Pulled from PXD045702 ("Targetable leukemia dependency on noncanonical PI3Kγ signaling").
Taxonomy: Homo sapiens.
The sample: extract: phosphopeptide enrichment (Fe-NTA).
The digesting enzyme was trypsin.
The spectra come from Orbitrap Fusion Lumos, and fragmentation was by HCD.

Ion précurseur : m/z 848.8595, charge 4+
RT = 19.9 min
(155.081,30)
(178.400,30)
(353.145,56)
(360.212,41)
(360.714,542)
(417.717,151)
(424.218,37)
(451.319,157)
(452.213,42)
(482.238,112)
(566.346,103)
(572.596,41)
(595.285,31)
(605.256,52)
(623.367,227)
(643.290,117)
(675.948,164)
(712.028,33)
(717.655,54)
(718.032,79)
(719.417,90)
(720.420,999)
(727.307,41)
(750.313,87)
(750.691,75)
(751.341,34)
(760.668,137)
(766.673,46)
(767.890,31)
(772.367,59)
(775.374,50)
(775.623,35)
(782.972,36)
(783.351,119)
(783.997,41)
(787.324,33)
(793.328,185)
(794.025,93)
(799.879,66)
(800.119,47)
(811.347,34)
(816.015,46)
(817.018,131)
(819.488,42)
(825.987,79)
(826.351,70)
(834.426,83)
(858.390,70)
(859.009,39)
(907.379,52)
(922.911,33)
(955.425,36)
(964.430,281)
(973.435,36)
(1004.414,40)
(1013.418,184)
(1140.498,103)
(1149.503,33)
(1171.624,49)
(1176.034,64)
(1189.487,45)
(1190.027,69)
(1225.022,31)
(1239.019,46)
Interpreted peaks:
451.319,y1 +K(tmtpro)
566.346,y2 +D
623.367,y3 +G
720.420,y4 +P
360.714,y4++
819.488,y5 +V
834.426,b4
417.717,b4++
482.238,b5++ +E
595.285,b7++ +PE
907.379,b12++
605.256,b12+++
1171.624,y9-H3PO4
772.367,b10-H3PO4++
858.390,b12-H3PO4++
922.911,b13-H3PO4++
1013.418,b14-H3PO4++
155.081,internal-PG
Candidate: (tmtpro)-REEDEPEERS(ph)GDET(ph)PGS(ph)EVPGDK(tmtpro)
Estimated probability: 0.95
PTMs: a TMTpro tag on the N-terminus, phosphorylation on S10, phosphorylation on T14, phosphorylation on S17 and a TMTpro tag on K23; Theoretical neutral mass: 3391.4028 Da; Precursor mass error: +1.8 ppm; Cleavages seen: 9 of 22; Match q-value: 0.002; Taxon: Homo sapiens; Measured neutral mass: 3391.409 Da; Residues the ladder does not order: R1-D4, P6-E7, E8-D12, E13-E18